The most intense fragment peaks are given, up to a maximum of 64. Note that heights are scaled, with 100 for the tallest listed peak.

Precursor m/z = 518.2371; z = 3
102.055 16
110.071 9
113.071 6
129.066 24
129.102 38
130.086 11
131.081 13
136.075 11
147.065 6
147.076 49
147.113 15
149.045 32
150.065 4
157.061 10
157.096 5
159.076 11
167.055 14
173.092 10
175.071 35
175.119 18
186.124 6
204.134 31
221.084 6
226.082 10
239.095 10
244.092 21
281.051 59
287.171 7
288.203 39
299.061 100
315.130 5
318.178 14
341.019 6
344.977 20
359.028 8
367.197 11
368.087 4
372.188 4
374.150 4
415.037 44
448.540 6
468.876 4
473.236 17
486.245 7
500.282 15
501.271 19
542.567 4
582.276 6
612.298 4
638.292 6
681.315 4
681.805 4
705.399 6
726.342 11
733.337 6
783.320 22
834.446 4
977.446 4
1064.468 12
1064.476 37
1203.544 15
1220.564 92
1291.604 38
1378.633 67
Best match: SSSAGVSNHNSSAYGK - 0.99
Elemental formula: C62H97N21O26; Theoretical neutral mass: 1551.6914 Da; Matched intensity: 51%; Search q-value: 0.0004; Protein match: KH domain-containing protein At4g18375 (LOC104213134, A0A1U7VG98); Precursor neutral mass: 1551.689 Da
Peak annotations: 110.071: imm H, 129.066: internal-AG, 129.102: y1-H2O, 130.086: y1-NH3, 131.081: internal-SA-CO, 136.075: imm Y, 147.076: a2, 147.113: y1, 157.061: b2-H2O, 157.096: internal-GV, 159.076: internal-SA, 175.071: b2, 186.124: y2-H2O, 204.134: y2, 244.092: b3-H2O, 315.130: b4-H2O, 367.197: y3, 582.276: y11²⁺, 612.298: y6, 726.342: y7, 733.337: y15²⁺, 977.446: y9, 1064.476: y10, 1203.544: y12-NH3, 1220.564: y12, 1291.604: y13, 1378.633: y14

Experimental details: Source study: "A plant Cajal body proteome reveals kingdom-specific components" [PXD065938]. organism=Nicotiana benthamiana. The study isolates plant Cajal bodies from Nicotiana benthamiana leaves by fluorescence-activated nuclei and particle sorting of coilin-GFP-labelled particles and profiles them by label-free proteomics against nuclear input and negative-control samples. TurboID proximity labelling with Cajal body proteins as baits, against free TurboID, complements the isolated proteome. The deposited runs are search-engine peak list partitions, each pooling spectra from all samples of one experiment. Experimental condition: material: leaf nuclear fractions and isolated Cajal bodies; extract: fluorescence-activated sorted nuclei and particles, crosslink reversed; method: label-free, Orbitrap Exploris 480, top20 HCD; pooled peak list. Protease: trypsin. Processing: isotope clusters collapsed and converted to charge 1; other peaks left as measured.